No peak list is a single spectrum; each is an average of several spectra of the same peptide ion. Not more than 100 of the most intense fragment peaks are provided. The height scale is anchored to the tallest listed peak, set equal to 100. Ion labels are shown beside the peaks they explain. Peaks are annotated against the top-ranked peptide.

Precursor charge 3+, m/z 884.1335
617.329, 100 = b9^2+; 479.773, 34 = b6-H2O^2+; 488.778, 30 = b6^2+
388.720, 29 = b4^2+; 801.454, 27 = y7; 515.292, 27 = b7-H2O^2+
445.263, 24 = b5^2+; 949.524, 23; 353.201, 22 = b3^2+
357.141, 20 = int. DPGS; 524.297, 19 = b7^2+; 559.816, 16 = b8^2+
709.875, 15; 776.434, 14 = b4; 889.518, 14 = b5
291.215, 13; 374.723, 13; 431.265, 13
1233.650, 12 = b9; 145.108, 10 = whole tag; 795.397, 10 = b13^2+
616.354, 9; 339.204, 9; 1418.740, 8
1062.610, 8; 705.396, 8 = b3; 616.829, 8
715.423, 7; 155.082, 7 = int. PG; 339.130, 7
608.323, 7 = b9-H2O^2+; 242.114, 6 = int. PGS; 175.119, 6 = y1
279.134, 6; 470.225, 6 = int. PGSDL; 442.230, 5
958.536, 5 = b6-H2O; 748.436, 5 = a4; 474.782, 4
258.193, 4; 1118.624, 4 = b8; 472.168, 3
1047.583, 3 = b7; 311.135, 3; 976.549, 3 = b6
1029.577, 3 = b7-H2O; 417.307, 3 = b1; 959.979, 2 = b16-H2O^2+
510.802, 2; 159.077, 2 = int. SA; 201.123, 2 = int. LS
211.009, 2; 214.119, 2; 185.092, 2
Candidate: (itraq4)-K(itraq4)C(cam)QALSAADPGSDLFSVQALQR
Confidence in the match: 0.99
Monoisotopic mass: 2649.3788 Da | Intensity explained: 74% | Backbone bonds with an ion: 11 of 21 | Residues the ladder does not order: C2-Q3, P10-D13, L14-F15, S16-Q21

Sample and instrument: This one is from Plasmodium falciparum. Acquired with HCD fragmentation.